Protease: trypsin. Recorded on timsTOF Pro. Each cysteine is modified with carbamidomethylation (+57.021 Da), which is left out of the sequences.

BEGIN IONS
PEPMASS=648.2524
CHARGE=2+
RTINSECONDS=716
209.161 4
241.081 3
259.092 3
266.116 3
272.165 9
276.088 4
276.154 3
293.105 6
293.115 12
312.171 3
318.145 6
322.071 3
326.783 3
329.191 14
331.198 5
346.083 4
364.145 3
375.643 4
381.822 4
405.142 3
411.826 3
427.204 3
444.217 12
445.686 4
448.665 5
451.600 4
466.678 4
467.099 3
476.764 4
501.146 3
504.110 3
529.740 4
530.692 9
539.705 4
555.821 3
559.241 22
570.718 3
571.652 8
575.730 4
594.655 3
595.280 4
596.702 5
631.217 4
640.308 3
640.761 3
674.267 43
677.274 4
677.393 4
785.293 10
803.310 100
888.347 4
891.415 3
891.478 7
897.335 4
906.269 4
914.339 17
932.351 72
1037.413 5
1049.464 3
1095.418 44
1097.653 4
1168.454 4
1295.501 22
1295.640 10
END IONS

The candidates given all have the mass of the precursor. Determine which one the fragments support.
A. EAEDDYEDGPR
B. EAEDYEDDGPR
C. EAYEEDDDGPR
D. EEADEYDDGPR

C
Matches (b and y ions) = 3 for A, 4 for B, 9 for C and 5 for D.

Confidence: 99%
Annotated peaks: {"y_2": 272.165, "y_3": 329.191, "y_4": 444.217, "y_5": 559.241, "y_6": 674.267, "y_7": 803.310, "y_8": 932.351, "y_8²⁺": 466.678, "y_9": 1095.418, "b_3": 364.145, "y_7-H2O": 785.293, "y_8-H2O": 914.339, "y_9-NH3²⁺": 539.705, "int EE-H2O": 241.081, "int EE": 259.092, "int DDD": 346.083}